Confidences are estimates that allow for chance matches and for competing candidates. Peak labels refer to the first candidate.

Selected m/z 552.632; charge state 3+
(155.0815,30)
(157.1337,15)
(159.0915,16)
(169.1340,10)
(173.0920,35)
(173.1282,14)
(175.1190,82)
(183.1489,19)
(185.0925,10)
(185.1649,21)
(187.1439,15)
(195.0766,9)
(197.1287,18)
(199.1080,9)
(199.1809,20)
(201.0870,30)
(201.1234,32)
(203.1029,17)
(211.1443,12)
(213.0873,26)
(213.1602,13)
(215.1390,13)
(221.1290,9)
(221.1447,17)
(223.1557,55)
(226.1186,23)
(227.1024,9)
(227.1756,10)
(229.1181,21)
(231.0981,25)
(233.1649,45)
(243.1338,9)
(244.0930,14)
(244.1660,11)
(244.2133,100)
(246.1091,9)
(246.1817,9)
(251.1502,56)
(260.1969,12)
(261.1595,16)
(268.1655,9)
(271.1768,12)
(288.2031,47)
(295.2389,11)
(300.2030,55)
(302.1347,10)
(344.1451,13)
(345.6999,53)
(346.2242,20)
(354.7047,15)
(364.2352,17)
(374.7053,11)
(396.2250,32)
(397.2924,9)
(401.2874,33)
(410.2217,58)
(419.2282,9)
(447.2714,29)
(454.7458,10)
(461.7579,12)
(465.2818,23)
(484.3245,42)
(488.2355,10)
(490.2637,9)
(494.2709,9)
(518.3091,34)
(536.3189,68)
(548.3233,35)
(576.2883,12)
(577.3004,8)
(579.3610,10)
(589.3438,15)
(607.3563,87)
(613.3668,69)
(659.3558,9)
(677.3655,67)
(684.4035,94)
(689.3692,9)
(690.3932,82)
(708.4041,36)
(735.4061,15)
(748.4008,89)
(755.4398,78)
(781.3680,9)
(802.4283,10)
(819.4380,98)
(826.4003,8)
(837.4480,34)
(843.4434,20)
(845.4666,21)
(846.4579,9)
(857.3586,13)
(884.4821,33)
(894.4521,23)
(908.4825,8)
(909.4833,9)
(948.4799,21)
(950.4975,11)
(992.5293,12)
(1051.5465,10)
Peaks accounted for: 175.1190 is y1 +R | 288.2031 is y2 +I | 401.2874 is y3 +I | 548.3233 is y4 +M(+15.99) | 677.3655 is y5 +E | 748.4008 is y6 +A | 374.7053 is y6^2 | 819.4380 is y7 +A | 410.2217 is y7^2 | 948.4799 is y8 +E | 251.1502 is b2 +HI | 364.2352 is b3 +L | 465.2818 is b4 +T | 536.3189 is b5 +A | 607.3563 is b6 +A | 708.4041 is b7 +T | 354.7047 is b7^2 | 837.4480 is b8 +E | 419.2282 is b8^2 | 908.4825 is b9 +A | 454.7458 is b9^2 | 490.2637 is b10^2 +A | 271.1768 is y2-17 | 484.3245 is y4-64 | 613.3668 is y5-64 | 659.3558 is y5-18 | 684.4035 is y6-64 | 755.4398 is y7-64 | 884.4821 is y8-64 | 346.2242 is b3-18 | 447.2714 is b4-18 | 518.3091 is b5-18 | 589.3438 is b6-18 | 690.3932 is b7-18 | 345.6999 is b7-18^2 | 223.1557 is a2 | 579.3610 is a6 | 155.0815 is TA-18 internal | 173.0920 is TA internal | 187.1439 is LT-28 internal | 197.1287 is LT-18 internal | 199.1809 is IL-28 internal | 201.0870 is EA internal | 203.1029 is TE-28 internal | 213.0873 is TE-18 internal | 215.1390 is LT internal | 227.1756 is IL internal | 231.0981 is TE internal | 302.1347 is ATE internal | 909.4833 is b9 13C
Interpretation: HILTAATEAAEM(+15.99)IIR
Confidence in the match: almost certain
Other contenders: none in contention
Modifications: oxidation on M12
Monoisotopic mass: 1654.8712 Da
Explained intensity: 68%
Backbone bonds with an ion: 13 of 14
Protein's organism: Entamoeba histolytica
Measured neutral mass: 1654.874 Da

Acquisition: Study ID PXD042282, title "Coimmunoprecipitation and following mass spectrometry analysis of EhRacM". Source organism: Entamoeba histolytica HM-1:IMSS. Recorded for this sample: strain: HM-1:IMSS; material: trophozoites; genotype: empty vector (pEhEx-HA mock); treatment: DSP crosslinking; medium: BIS medium; extract: anti-HA co-immunoprecipitation eluate. The protease here was trypsin. The data come from Orbitrap Fusion Lumos.